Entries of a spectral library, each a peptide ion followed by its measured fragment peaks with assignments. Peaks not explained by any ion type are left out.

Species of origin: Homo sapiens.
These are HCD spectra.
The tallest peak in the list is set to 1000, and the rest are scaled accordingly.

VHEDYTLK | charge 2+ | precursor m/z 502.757
110.072;609 imm. H|129.103;346 y1-H2O|130.087;381 y1-NH3|136.076;121 imm. Y|147.113;437 y1|
209.140;254 a2|237.135;916 b2|239.115;56 int HE-CO|242.187;67 y2-H2O|245.078;55 int ED|
247.108;70 int YT-H2O|249.099;93 int HE-H2O|260.198;263 y2|265.119;41 int YT|267.109;204 int HE|
348.168;47 b3-H2O|361.245;144 y3|362.136;130 int DYT-H2O|364.126;119 int HED-H2O|366.178;131 b3|
380.147;70 int DYT|382.137;184 int HED|390.131;53 int EDY-H2O|408.142;56 int EDY|444.218;94 y7-H2O++|
453.223;1000 y7++|481.204;95 b4|506.299;72 y4-H2O|509.190;90 int EDYT|524.310;300 y4|
545.201;98 int HEDY|616.274;34 a5|639.337;176 y5|644.269;64 b5|727.307;113 b6-H2O|
745.318;50 b6|750.370;138 y6-H2O|768.380;524 y6|905.439;54 y7
Reliability: 99%

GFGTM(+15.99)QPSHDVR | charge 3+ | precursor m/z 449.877
110.072;88 imm. H|120.082;1000 imm. F|158.093;28 y1-NH3|159.077;40 int GT|175.120;148 y1|
177.103;920 a2|205.099;92 b2|253.094;28 int HD|257.162;39 y2-NH3|263.642;32 y4++|
274.189;997 y2|276.102;74 int M(+15.99)Q|288.103;79 int GTM(+15.99)-H2O|306.114;30 int GTM(+15.99)|352.163;32 int HDV|
355.683;52 y6++|389.216;85 y3|411.202;76 y7-NH3++|437.179;101 int PSHD|526.275;73 y4|
540.266;31 y10-CH4SO++|563.260;40 y10-H2O++|572.267;48 y10++|613.311;77 y5|692.348;36 y6-H2O|
710.362;805 y6|820.406;36 y7-H2O|821.399;105 y7-NH3|838.426;68 y7
Reliability: 99%